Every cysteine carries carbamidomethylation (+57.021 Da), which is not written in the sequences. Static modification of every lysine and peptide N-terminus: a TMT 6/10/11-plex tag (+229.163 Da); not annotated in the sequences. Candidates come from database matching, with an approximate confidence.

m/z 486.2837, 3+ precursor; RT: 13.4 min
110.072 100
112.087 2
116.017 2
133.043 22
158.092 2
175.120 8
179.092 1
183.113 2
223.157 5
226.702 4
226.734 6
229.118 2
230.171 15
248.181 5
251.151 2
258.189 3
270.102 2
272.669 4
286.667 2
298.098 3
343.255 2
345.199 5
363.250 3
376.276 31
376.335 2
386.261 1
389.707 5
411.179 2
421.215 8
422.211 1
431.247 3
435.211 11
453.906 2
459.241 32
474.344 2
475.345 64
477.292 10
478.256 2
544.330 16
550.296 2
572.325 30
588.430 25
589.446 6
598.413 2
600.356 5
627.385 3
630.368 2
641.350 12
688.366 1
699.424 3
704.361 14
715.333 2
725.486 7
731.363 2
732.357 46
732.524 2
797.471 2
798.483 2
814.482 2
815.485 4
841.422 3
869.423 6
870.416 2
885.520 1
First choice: DNICHIVK (probable)
Modifications: only the fixed ones
Monoisotopic mass: 1455.8274 Da
Cleavages seen: 7 of 7
Observed mass: 1455.829 Da
Stretches of unproven order: none
Marked peaks: 110.072 [imm. H], 475.345 [y_2], 732.357 [b_4], 459.241 [b_2], 376.276 [y_1], 572.325 [b_3], 588.430 [y_3], 133.043 [imm. C(cam)], 544.330 [a_3], 230.171 [intact tag], 704.361 [a_4], 435.211 [b_5(2+)], 725.486 [y_4], 869.423 [b_5], 223.157 [internal HI-CO], 345.199 [b_1], 431.247 [a_2], 363.250 [y_4(2+)], 298.098 [internal CH], 841.422 [a_5], 270.102 [internal CH-CO], 870.416 [b_5 M+1], 251.151 [internal HI], 411.179 [internal ICH], 715.333 [b_4-NH3], 885.520 [y_5]

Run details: Taxon: Arabidopsis thaliana. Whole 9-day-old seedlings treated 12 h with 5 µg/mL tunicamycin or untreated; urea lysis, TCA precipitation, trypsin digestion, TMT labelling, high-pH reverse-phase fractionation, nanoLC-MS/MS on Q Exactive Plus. The sample: material: whole seedlings. enzyme=trypsin. Frag. method: HCD.